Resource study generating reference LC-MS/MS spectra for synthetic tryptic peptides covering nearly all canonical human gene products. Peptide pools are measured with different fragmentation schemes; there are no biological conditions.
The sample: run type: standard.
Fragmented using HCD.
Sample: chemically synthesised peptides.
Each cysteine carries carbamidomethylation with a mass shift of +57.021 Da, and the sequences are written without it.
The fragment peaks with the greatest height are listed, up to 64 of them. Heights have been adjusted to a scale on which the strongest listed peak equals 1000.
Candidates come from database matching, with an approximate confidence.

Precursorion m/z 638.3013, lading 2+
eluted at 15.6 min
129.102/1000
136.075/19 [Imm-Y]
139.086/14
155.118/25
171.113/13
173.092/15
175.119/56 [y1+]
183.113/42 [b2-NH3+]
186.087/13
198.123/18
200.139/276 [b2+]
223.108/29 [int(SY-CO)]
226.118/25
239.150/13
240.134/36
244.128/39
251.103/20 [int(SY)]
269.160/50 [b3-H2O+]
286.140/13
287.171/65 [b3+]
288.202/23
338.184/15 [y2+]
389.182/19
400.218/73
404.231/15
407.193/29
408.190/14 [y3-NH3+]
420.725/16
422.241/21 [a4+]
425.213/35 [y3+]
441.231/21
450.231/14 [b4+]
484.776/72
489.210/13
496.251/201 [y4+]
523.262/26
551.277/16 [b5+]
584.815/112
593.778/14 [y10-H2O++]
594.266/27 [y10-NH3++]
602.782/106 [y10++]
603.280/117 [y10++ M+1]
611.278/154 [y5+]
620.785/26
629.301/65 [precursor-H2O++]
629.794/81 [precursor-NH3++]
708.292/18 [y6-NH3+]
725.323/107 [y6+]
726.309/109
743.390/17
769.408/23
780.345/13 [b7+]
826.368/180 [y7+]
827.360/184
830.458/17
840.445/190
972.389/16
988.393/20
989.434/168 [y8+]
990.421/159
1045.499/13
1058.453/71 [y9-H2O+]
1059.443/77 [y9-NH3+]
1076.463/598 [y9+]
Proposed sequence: AKSYTNDASYR
Posterior probability: 0.99
Elemental formula: C54H82N16O20
Cleavages seen: 10 of 10
Neutral mass: 1274.588 Da
Order taken from the database: none